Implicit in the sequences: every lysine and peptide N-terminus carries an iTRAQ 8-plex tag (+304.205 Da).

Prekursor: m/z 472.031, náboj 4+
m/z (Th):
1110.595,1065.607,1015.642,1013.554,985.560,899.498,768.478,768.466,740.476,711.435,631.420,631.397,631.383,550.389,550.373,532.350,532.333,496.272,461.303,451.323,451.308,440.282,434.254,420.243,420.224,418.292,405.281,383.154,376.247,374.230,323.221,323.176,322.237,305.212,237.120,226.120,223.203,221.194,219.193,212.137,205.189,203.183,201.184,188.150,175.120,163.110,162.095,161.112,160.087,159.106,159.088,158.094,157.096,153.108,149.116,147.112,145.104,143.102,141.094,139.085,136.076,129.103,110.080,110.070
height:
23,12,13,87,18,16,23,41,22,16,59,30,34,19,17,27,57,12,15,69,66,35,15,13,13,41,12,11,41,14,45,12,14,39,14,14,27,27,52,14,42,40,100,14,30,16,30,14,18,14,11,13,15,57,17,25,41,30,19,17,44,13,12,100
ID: LNVHMNPPQVK
P(correct): 90%
PTMs: only the fixed ones
Elemental formula: C70[13C]14H141N23[15N]2O21S
Calculated monoisotopic mass: 1884.0865 Da
Explained intensity: 28%
Peaks accounted for:
451.323  y_1
550.389  y_2
418.292  b_1
532.333  b_2
631.397  b_3
768.466  b_4
899.498  b_5
1013.554  b_6
1110.595  b_7
110.070  immonium H
305.212  intact tag

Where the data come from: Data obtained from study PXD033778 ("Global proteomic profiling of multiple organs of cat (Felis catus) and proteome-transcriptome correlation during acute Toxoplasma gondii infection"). The sample analysed here came from Felis catus. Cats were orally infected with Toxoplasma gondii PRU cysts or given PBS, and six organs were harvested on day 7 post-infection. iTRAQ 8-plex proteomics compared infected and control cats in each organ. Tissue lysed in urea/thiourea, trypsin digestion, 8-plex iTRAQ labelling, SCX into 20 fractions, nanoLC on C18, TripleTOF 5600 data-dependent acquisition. Sample details: time: 7 days post-infection. Protease: trypsin. Acquired on TripleTOF 5600.